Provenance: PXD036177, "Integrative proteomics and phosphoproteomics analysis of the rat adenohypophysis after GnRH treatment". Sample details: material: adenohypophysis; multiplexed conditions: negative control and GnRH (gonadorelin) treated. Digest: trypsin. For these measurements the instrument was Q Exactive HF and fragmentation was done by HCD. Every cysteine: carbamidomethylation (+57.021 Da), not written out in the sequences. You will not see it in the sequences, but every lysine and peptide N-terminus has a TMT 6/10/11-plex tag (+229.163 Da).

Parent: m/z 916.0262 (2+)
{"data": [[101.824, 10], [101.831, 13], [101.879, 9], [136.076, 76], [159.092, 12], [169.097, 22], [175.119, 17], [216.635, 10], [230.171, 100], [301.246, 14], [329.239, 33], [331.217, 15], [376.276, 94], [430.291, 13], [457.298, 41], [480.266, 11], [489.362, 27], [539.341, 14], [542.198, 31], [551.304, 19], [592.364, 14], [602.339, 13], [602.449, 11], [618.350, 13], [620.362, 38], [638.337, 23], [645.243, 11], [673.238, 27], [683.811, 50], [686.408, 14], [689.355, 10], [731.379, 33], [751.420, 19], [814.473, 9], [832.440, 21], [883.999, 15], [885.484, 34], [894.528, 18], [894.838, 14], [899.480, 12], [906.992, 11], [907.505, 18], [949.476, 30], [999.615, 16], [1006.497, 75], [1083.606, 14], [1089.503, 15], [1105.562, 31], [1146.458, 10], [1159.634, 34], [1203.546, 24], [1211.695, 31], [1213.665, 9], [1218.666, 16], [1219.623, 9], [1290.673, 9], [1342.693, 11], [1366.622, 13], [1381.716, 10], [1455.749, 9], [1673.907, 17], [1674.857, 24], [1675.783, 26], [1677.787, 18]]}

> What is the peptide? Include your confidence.
VQYPDYYAIIK (confidence 99%)

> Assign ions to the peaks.
y(1) (376.276) | y(2) (489.362) | y(3) (602.449) | y(6) (999.615) | y(8) (1211.695) | b(1) (329.239) | b(2) (457.298) | b(3) (620.362) | b(5) (832.440) | b(9) (1342.693) | a(1) (301.246) | a(3) (592.364) | prec-NH3²⁺ (907.505) | imm. Y (136.076) | intact tag (230.171)

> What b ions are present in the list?
b1, b2, b3, b5 and b9.

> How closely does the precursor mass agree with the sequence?
The calculated m/z is 916.0239, so the error is +2.5 ppm.

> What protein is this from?
Protein polybromo-1 (rCG_42310, A6KG07), residues 215 to 225 (other genes whose proteins hold it: 1).